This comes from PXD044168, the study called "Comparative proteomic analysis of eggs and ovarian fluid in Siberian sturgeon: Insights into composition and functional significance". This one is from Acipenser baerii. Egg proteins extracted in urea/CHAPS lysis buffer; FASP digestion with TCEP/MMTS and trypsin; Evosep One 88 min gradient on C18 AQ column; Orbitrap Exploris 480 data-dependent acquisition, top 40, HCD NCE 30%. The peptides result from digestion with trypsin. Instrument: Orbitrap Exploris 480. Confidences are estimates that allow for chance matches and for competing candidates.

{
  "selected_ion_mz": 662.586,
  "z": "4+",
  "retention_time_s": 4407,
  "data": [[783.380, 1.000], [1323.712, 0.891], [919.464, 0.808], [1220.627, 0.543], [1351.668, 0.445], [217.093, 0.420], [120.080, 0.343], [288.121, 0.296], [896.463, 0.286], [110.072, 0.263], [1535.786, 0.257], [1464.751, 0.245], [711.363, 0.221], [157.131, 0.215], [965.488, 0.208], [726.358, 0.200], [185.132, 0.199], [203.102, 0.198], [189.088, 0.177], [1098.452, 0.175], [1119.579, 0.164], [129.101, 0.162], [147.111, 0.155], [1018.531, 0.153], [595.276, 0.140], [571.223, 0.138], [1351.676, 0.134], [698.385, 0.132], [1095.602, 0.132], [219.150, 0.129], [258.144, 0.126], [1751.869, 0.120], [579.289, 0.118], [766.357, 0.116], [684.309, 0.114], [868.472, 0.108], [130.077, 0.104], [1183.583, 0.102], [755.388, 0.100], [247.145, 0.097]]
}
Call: VIHDNFGISEALMTTVHAYTATQK - 99%
Elemental formula: C117H183N31O37S; Calculated monoisotopic mass: 2646.3112 Da; Explained intensity: 68%; Bond coverage: 13 of 23; Protein match: Glyceraldehyde-3-phosphate dehydrogenase (gapdh-2, A0AAD8CQR7); Protein positions: 163-186; Precursor neutral mass: 2646.315 Da; Order taken from the database: V1-N5, S9-E10, H17-A18, Y19-Q23
Annotation: 147.111 y1 | 711.363 y6 | 919.464 y8 | 1018.531 y9 | 1119.579 y10 | 1220.627 y11 | 1351.668 y12 | 1464.751 y13 | 1535.786 y14 | 1751.869 y16 | 579.289 b5 | 726.358 b6 | 783.380 b7 | 896.463 b8 | 1183.583 b11 | 129.101 y1-H2O | 258.144 y2-NH3 | 766.357 b7-NH3 | 965.488 b9-H2O | 755.388 a7 | 868.472 a8 | 203.102 internal TT | 288.121 internal SEA | 110.072 imm(H) | 120.080 imm(F)